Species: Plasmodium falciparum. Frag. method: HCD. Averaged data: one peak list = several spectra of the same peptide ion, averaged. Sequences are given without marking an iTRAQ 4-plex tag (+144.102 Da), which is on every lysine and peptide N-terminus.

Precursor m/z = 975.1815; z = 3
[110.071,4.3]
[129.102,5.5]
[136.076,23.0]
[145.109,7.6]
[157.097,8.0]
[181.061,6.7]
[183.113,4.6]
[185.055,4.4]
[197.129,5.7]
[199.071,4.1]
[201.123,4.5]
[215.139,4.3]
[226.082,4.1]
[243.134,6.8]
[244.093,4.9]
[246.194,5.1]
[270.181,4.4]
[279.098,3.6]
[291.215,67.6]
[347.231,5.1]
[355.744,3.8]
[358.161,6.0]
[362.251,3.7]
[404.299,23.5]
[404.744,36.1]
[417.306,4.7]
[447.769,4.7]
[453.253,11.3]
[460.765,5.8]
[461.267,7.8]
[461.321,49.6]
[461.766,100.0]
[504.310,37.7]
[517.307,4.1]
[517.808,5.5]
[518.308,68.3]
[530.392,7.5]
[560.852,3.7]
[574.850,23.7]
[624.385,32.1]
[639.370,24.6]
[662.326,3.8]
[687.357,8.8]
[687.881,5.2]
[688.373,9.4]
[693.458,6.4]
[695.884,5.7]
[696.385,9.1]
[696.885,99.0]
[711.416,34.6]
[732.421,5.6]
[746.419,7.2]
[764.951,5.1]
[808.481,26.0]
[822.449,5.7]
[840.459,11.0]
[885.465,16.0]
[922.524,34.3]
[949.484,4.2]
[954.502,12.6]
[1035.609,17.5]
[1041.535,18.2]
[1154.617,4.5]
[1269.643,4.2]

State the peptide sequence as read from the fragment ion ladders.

Precursor: m/z 975.1815; charge: 3+; neutral mass: 2922.523 Da.

Reading from the C-terminal end, the y series starts at water plus a proton (19.018):
y1 291.215: +272.197 = K(+144.10)
y2 404.299: +113.084 = L/I
y3 461.321: +57.022 = G
y4 624.385: +163.064 = Y
y5 711.416: +87.031 = S
y6 840.459: +129.043 = E
y7 954.502: +114.043 = N
y8 1041.535: +87.033 = S
y9 1154.617: +113.082 = L/I
y10 1269.643: +115.026 = D
Final y -> MH+: 1653.89 = a stretch of undetermined residues

b ladder from the N-terminus, baseline proton = 1.007:
b1 417.306: +416.299 = K(+144.10) with the terminal +144.10
b2 530.392: +113.086 = L/I
b3 693.458: +163.066 = Y
b4 808.481: +115.023 = D
b5 922.524: +114.043 = N
b6 1035.609: +113.085 = L/I

Between the cleavages of b 1035.609 and y 1269.643, by the precursor mass: 619.29 = a stretch of undetermined residues

These singly charged ions give only part of the sequence: KLYDNL<619.29>DLSNESYGLK. Any L could be I.

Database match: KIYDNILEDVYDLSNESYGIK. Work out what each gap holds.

Gap 619.29 -> LEDVY (619.285)
Its calculated mass is 2922.523 Da, and the precursor gives 2922.523.

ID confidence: very strong, 99%
Identified fragments:
136.076	Y immonium
145.109	tag ion
183.113	int LS-H2O
201.123	int LS
215.139	int LE-CO
226.082	int NE-H2O
243.134	int LE
244.093	int NE
279.098	int YD
291.215	y1
347.231	b3 2+
358.161	int LED
404.299	y2
404.744	b4 2+
417.306	b1
453.253	b5-NH3 2+
461.321	y3
461.766	b5 2+
518.308	b6 2+
530.392	b2
574.850	b7 2+
624.385	y4
639.370	b8 2+
687.881	b9-H2O 2+
688.373	b9-NH3 2+
693.458	b3
696.885	b9 2+
711.416	y5
746.419	b10 2+
808.481	b4
822.449	y6-H2O
840.459	y6
885.465	b12 2+
922.524	b5
954.502	y7
1035.609	b6
1041.535	y8
1154.617	y9
1269.643	y10